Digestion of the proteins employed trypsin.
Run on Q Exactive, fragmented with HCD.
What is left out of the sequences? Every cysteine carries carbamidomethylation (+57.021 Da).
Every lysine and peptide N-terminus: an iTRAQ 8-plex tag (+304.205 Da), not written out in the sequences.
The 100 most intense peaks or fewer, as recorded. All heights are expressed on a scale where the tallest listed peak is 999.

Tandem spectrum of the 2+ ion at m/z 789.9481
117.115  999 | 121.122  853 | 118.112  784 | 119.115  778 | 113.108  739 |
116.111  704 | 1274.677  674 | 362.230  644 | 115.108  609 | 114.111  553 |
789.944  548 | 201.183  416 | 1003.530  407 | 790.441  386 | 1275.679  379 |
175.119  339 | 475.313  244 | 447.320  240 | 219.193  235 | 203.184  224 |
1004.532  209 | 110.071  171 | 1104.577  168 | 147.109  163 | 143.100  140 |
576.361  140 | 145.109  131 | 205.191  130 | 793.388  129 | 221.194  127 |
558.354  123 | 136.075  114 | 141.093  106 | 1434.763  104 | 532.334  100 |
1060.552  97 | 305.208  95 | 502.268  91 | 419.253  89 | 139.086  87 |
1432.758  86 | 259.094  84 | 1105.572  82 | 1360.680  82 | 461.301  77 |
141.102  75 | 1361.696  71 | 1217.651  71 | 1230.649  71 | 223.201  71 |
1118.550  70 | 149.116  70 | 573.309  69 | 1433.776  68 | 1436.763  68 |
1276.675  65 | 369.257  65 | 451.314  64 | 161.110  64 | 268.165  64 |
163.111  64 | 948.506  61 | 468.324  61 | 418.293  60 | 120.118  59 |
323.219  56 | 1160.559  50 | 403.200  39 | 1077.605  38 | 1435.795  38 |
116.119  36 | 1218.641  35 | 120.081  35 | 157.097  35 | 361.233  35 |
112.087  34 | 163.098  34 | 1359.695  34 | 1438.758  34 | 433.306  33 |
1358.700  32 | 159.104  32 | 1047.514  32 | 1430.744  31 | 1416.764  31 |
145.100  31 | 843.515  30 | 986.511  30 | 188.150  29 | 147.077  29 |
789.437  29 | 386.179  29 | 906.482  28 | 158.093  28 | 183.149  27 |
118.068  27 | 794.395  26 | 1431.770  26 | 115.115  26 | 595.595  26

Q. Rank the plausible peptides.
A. GITPLGYAVGGNR (very strong, 99%)

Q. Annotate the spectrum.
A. 112.087 [Imm-R-NH3], 113.108 [reporter ion], 114.111 [reporter ion], 115.108 [reporter ion], 115.115 [reporter ion], 116.111 [reporter ion], 116.119 [reporter ion], 117.115 [reporter ion], 118.112 [reporter ion], 119.115 [reporter ion], 120.118 [reporter ion], 121.122 [reporter ion], 136.075 [Imm-Y], 158.093 [y1-NH3], 175.119 [y1], 268.165 [internal-PLG], 305.208 [tag ion], 362.230 [b1], 386.179 [y4-NH3], 403.200 [y4], 447.320 [a2], 475.313 [b2], 502.268 [y5], 558.354 [b3-H2O], 573.309 [y6], 576.361 [b3], 789.944 [prec(2+)], 790.441 [prec(2+) 13C], 793.388 [y8], 794.395 [y8 13C], 843.515 [b6], 1003.530 [y10], 1004.532 [y10 13C], 1077.605 [b8], 1104.577 [y11], 1105.572 [y11 13C], 1217.651 [y12]

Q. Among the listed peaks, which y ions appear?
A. y1, y4, y5, y6, y8, y10, y11 and y12.